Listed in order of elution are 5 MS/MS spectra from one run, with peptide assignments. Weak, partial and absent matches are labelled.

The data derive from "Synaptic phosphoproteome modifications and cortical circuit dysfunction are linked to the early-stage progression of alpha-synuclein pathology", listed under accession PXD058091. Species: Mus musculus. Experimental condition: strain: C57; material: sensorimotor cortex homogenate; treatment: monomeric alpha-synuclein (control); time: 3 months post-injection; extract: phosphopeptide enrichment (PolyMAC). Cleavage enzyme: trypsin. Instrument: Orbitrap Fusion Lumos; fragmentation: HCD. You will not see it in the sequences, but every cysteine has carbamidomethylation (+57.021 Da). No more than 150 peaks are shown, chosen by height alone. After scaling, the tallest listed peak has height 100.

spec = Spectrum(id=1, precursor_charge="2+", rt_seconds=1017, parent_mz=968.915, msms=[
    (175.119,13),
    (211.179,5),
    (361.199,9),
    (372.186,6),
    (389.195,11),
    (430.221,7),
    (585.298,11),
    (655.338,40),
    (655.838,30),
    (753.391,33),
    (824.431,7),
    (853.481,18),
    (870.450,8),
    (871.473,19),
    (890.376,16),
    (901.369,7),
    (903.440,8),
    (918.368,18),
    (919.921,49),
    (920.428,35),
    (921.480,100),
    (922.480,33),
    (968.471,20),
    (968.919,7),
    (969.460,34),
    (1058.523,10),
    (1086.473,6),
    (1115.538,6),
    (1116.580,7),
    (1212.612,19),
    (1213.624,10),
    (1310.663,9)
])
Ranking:
- GSNSDS[Phospho]PPGHPAPAPSPER (55%)
- GSNS[Phospho]DSPPGHPAPAPSPER (25%)
- GS[Phospho]NSDSPPGHPAPAPSPER (20%)
The peaks do not settle the modification site.
From protein: Ankyrin repeat domain-containing protein 63 (Ankrd63, A2ARS0) | Protein's organism: Mus musculus
Peaks accounted for for the leading candidate: 921.480 = y9, 919.921 = parent-H3PO4++, 655.338 = y13++, 920.428 = parent-H3PO4++ isotope, 753.391 = y7, 922.480 = y9 isotope, 655.838 = y13++ isotope, 1212.612 = y12, 918.368 = b10-H3PO4, 175.119 = y1, 585.298 = y5, 389.195 = int(PPGH), 1058.523 = y10, 1213.624 = y12 isotope, 968.919 = parent++, 824.431 = y8, 1086.473 = b12-H3PO4

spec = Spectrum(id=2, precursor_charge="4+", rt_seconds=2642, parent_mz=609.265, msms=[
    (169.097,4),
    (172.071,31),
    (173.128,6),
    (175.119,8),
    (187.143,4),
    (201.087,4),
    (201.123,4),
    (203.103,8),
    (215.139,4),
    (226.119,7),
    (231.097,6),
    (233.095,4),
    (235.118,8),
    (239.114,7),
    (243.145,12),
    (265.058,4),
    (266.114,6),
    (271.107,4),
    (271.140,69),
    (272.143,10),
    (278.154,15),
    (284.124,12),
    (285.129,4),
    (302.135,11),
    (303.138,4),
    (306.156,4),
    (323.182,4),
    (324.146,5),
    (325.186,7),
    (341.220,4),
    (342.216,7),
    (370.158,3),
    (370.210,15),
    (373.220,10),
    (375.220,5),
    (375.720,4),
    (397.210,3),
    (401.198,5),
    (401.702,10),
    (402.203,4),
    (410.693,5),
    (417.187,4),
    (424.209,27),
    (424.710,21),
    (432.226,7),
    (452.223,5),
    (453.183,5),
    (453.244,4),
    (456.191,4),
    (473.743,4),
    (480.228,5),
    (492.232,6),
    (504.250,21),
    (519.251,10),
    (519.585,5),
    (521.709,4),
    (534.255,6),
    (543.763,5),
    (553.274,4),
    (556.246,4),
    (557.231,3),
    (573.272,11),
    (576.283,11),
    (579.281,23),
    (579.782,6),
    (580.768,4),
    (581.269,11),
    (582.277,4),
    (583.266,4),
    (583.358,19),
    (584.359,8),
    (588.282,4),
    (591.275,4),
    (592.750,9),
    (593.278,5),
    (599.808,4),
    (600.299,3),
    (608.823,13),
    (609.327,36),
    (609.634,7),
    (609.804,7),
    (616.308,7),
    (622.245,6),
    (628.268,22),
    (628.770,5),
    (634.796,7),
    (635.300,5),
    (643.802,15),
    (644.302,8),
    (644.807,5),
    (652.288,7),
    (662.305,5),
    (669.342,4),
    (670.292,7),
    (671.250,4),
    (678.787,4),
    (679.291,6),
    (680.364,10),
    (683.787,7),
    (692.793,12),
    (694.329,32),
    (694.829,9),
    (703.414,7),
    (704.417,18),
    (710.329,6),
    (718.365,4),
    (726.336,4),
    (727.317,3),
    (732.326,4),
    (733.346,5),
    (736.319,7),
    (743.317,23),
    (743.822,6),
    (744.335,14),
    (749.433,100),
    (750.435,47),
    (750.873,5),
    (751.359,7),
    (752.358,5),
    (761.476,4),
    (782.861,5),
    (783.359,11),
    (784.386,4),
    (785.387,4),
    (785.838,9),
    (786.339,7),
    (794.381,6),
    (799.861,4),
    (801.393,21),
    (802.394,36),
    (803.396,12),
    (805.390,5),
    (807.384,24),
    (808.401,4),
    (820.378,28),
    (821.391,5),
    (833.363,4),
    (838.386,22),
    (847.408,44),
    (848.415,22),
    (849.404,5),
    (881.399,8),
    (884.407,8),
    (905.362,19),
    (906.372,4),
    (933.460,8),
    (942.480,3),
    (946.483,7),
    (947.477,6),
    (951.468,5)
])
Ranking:
- DGVHFLPHASSSAQS[Phospho]PCGSPGMK (60%)
- DGVHFLPHASSS[Phospho]AQSPCGSPGMK (10%)
- DGVHFLPHAS[Phospho]SSAQSPCGSPGMK (10%)
- DGVHFLPHASS[Phospho]SAQSPCGSPGMK (10%)
The peaks do not settle the modification site.
From protein: Girdin (Ccdc88a, Q5SNZ0) | Protein's organism: Mus musculus
Peaks accounted for for the leading candidate: 278.154 = y2, 576.283 = y6, 519.251 = y5, 785.838 = y16-H3PO4++, 432.226 = y4, 736.319 = y7, 786.339 = y16-H3PO4++ isotope, 452.223 = b8++, 833.363 = y8, 669.342 = b6, 417.187 = y8++, 556.246 = b5

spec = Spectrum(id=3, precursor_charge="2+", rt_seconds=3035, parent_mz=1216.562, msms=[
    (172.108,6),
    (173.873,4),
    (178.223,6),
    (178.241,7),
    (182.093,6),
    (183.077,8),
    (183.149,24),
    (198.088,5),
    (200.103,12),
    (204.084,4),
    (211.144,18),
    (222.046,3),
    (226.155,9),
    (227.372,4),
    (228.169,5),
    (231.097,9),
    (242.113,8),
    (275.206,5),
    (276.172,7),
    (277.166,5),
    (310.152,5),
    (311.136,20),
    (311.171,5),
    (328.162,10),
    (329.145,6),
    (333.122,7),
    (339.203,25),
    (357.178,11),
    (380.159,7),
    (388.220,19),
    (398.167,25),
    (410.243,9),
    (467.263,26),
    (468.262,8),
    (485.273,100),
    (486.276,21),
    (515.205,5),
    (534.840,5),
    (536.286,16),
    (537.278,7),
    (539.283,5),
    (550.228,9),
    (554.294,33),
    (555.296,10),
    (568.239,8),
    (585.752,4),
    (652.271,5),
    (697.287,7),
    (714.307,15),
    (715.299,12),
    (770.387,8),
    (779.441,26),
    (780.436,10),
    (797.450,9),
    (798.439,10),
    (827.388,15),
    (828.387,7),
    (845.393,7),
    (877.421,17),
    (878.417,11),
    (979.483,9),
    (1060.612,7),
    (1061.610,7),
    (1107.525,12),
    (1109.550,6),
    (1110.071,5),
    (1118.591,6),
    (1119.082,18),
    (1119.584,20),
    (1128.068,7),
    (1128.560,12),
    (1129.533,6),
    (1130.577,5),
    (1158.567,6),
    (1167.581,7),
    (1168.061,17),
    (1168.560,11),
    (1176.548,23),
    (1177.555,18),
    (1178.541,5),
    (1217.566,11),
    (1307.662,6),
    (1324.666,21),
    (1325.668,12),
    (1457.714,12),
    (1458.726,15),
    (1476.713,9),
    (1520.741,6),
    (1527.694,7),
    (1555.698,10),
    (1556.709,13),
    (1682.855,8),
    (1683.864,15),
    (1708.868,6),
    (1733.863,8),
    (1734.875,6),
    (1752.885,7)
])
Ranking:
- ACTLELGPHQS[Phospho]PALPKS[Phospho]PPGSK (90%)
From protein: FERM, ARHGEF and pleckstrin domain-containing protein 1 (Farp1, F8VPU2) | Protein's organism: Mus musculus
Peaks accounted for: 485.273 = y5, 554.294 = y6-H3PO4, 779.441 = y8-H3PO4, 467.263 = y5-H2O, 1176.548 = b11-H3PO4, 486.276 = y5 isotope, 388.220 = y4, 1177.555 = b11-H3PO4 isotope, 877.421 = y8, 1458.726 = b14-H3PO4 isotope, 1683.864 = b16-H3PO4 isotope, 1556.709 = b14 isotope, 1107.525 = b10, 1457.714 = b14-H3PO4, 878.417 = y8 isotope, 555.296 = y6-H3PO4 isotope, 1555.698 = b14, 242.113 = int(PGS), 1682.855 = b16-H3PO4, 468.262 = y5-H2O isotope, 1061.610 = y11-H3PO4 isotope, 1060.612 = y11-H3PO4, 1527.694 = a14, 1167.581 = parent-H3PO4++, 333.122 = b3, 652.271 = y6, 204.084 = a2

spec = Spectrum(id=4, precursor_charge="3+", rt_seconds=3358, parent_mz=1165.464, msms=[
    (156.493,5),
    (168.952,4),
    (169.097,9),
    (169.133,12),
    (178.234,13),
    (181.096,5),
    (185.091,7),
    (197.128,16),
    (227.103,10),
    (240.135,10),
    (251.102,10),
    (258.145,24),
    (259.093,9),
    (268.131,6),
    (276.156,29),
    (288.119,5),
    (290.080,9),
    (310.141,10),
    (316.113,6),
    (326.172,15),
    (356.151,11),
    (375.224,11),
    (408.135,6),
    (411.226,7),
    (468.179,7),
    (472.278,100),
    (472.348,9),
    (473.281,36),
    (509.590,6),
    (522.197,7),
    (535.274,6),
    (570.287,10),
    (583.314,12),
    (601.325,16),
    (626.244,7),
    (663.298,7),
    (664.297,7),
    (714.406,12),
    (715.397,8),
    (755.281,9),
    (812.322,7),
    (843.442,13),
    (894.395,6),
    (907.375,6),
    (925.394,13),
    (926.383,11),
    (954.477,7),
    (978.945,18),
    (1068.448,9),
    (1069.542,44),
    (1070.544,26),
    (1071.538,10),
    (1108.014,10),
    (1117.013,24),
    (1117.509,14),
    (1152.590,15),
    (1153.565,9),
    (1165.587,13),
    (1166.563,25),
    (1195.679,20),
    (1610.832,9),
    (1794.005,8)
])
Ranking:
- GSAES[Phospho]PDEGITTTEGEGECEQT[Phospho]PEELEPVEK (55%)
- GSAES[Phospho]PDEGITTT[Phospho]EGEGECEQTPEELEPVEK (5%)
- GSAES[Phospho]PDEGITT[Phospho]TEGEGECEQTPEELEPVEK (5%)
- GS[Phospho]AESPDEGITTTEGEGECEQT[Phospho]PEELEPVEK (5%)
The peaks do not settle the modification site.
Peaks accounted for for the leading candidate: 472.278 = y4, 1069.542 = y9, 473.281 = y4 isotope, 276.156 = y2, 1070.544 = y9 isotope, 258.145 = y2-H2O, 197.128 = int(PV), 601.325 = y5, 326.172 = int(EPV), 925.394 = b10-H3PO4, 843.442 = y7, 583.314 = y5-H2O, 714.406 = y6, 169.133 = int(PV-CO), 375.224 = y3, 227.103 = int(PE), 1071.538 = y9 2nd isotope, 259.093 = int(EE), 755.281 = b8-H3PO4, 290.080 = int(EC), 954.477 = y8-H2O, 626.244 = b7-H3PO4, 316.113 = int(EGE), 535.274 = y9++, 288.119 = int(SAE)

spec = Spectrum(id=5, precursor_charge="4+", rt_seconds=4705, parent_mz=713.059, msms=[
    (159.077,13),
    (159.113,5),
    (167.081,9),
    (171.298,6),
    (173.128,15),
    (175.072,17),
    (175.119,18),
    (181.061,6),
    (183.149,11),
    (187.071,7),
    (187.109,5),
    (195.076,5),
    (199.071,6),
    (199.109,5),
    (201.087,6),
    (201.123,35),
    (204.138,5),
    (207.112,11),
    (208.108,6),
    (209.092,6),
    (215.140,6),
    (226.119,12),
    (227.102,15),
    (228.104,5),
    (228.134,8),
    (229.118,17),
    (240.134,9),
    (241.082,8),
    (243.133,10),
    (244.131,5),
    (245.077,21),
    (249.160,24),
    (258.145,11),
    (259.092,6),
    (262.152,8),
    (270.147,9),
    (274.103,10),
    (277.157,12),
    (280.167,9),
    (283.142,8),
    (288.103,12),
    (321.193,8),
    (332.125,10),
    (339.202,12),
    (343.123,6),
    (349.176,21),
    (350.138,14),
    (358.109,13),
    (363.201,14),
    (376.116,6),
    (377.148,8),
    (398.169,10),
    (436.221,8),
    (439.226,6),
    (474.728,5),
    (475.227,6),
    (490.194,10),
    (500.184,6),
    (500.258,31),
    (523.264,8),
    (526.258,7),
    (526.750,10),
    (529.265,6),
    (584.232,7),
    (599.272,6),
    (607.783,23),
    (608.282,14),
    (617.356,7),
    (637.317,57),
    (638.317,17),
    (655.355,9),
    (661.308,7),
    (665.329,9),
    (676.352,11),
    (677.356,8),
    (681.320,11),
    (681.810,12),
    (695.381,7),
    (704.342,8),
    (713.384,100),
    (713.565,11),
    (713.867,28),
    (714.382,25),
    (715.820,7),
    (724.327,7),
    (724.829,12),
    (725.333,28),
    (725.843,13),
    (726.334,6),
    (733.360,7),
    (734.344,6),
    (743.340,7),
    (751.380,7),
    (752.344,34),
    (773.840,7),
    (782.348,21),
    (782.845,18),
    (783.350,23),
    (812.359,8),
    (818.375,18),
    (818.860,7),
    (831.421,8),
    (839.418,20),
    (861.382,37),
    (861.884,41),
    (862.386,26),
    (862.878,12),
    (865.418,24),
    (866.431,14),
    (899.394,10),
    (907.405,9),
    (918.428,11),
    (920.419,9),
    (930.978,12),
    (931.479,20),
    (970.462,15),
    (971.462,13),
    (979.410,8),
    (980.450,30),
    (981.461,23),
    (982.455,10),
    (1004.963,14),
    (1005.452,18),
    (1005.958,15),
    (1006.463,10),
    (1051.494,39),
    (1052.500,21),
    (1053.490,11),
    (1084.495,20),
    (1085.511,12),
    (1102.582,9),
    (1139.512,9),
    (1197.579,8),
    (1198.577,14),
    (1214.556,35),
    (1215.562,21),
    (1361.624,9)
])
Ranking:
- SSMASS[Phospho]PISSISADSFYADIDHHTSR (80%)
- SSMAS[Phospho]SPISSISADSFYADIDHHTSR (10%)
The peaks do not settle the modification site.
From protein: Protein piccolo (Pclo, Q9QYX7) | Protein's organism: Mus musculus
Peaks accounted for for the leading candidate: 637.317 = y5, 861.884 = y15++ isotope, 1051.494 = y9, 861.382 = y15++, 1214.556 = y10, 752.344 = y6, 500.258 = y4, 980.450 = y8, 862.386 = y15++ 2nd isotope, 865.418 = y7, 981.461 = y8 isotope, 607.783 = y10++, 783.350 = y13++ 2nd isotope, 782.348 = y13++, 1215.562 = y10 isotope, 1052.500 = y9 isotope, 782.845 = y13++ isotope, 175.119 = y1, 638.317 = y5 isotope, 175.072 = b2, 350.138 = int(DSF), 1004.963 = y18++, 363.201 = y3, 608.282 = y10++ isotope, 288.103 = b3-H2O, 724.829 = y12++, 681.320 = y11++, 274.103 = int(SAD), 398.169 = int(SFY), 332.125 = int(DSF-H2O), 1361.624 = y11, 262.152 = y2, 377.148 = b4, 715.820 = y12-H2O++, 773.840 = y13-NH3++, 743.340 = b8-H3PO4, 599.272 = y10-NH3++